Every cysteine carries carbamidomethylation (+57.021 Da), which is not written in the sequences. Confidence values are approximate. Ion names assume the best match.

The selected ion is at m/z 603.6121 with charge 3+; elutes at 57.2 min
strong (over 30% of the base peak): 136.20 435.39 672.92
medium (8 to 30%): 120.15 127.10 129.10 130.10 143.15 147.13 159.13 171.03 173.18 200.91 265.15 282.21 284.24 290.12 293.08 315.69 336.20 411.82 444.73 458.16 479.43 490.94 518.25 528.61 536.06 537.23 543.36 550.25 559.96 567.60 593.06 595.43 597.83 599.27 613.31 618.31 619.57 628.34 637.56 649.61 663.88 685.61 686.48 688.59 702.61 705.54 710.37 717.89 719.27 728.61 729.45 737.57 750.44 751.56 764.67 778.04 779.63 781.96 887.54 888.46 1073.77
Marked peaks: {"147.13": "y1+", "479.43": "y4+", "649.61": "y6+", "750.44": "y7+", "887.54": "y8+", "444.73": "y8++", "1073.77": "y9+", "637.56": "y11++", "672.92": "y12++", "737.57": "y13++", "173.18": "b2+", "336.20": "b3+", "435.39": "y8-H2O++", "518.25": "b5-H2O+", "597.83": "precursor-H2O+++", "120.15": "imm F", "136.20": "imm Y", "159.13": "imm W", "751.56": "y7+ 13C", "888.46": "y8+ 13C"}
Assignment: GDYEAAEWHTAVNFAK
Confidence: 0.99
Modifications: none
Theoretical neutral mass: 1807.8166 Da
Matched intensity: 44%
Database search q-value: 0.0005
Measured neutral mass: 1807.814 Da

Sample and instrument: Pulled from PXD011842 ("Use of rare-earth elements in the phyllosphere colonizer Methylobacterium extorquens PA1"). Biological source: Methylorubrum extorquens PA1. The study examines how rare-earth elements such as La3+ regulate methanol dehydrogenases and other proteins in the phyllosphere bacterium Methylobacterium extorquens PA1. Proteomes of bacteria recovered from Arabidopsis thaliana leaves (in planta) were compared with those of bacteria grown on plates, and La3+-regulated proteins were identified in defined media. The sample: strain: PA1; material: bacterial cells. The digestion used trypsin. Data were collected with HCD fragmentation on Orbitrap Fusion. Fragments were measured at unit resolution, so match them within 0.5 m/z.